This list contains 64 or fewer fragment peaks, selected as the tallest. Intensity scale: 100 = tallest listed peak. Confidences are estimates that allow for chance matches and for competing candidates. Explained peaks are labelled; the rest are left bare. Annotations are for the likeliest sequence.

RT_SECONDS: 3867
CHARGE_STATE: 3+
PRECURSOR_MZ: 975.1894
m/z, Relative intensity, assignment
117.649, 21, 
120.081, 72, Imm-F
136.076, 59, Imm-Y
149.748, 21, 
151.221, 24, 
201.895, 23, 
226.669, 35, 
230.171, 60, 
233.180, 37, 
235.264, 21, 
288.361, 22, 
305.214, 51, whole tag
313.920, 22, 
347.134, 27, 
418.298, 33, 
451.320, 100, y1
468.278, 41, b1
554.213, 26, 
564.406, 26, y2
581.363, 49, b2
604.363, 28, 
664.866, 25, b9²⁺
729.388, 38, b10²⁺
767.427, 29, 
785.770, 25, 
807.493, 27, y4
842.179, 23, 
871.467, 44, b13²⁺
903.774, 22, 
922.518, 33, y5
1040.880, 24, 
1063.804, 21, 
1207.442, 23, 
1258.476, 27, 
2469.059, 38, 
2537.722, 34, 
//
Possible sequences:
1. [TMTpro]-YLPRPANPDEIGNFIDENLK[TMTpro] - 0.90
Modified residues: a TMTpro tag on the N-terminus and a TMTpro tag on K20 | Formula: C120[13C]14H209N29[15N]4O39 | Calculated mass: 2922.5737 Da | Precursor mass error: -9.3 ppm | Matched intensity: 46% | Bonds covered: 9 of 19 | Source protein: Cadherin-1 (CDH1, P12830) | Species: Homo sapiens | Precursor neutral mass: 2922.546 Da

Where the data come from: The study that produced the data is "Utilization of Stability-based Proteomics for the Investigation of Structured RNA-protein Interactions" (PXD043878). The material is from Homo sapiens. Sample details: strain: LNCaP; material: nuclear lysate. The digestion used trypsin. How were the spectra acquired? On Orbitrap Exploris 480, using HCD.